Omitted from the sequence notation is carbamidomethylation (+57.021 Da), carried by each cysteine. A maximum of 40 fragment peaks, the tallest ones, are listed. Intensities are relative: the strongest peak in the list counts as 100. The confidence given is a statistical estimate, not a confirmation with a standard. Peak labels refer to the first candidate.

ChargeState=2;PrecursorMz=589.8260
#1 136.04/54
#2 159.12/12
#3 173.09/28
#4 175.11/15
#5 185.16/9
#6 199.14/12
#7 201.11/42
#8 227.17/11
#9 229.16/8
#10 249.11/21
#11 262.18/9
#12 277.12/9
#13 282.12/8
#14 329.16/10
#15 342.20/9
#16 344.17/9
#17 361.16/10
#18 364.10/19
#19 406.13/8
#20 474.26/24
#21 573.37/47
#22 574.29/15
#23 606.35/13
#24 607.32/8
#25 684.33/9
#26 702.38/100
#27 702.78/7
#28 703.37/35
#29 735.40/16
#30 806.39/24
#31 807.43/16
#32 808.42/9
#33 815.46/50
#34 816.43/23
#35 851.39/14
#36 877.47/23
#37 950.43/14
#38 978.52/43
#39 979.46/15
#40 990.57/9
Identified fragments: 175.11 y(1), 262.18 y(2), 361.16 y(3), 474.26 y(4), 573.37 y(5), 702.38 y(6), 815.46 y(7), 978.52 y(8), 201.11 b(2), 364.10 b(3), 606.35 b(5), 344.17 y(3)-NH3, 684.33 y(6)-H2O, 173.09 a(2), 136.04 Y immonium, 574.29 y(5) iso1, 816.43 y(7) iso1, 979.46 y(8) iso1
Top hit: AEYIEVLVSR - 99%
Mods: none; Formula: C53H87N13O17; Theoretical neutral mass: 1177.6343 Da; Precursor error: +2.7 ppm; Intensity explained: 64%; Organism: Trichodesmium erythraeum; Observed mass: 1177.637 Da; Residues whose order the peaks leave open: A1-E2

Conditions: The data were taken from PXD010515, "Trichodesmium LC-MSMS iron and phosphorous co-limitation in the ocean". The sample was sourced from Trichodesmium erythraeum IMS101. Sample conditions: strain: IMS101. The protease here was trypsin. MS used: Orbitrap Fusion. Low-resolution MS/MS; allow 0.5 m/z on fragment masses.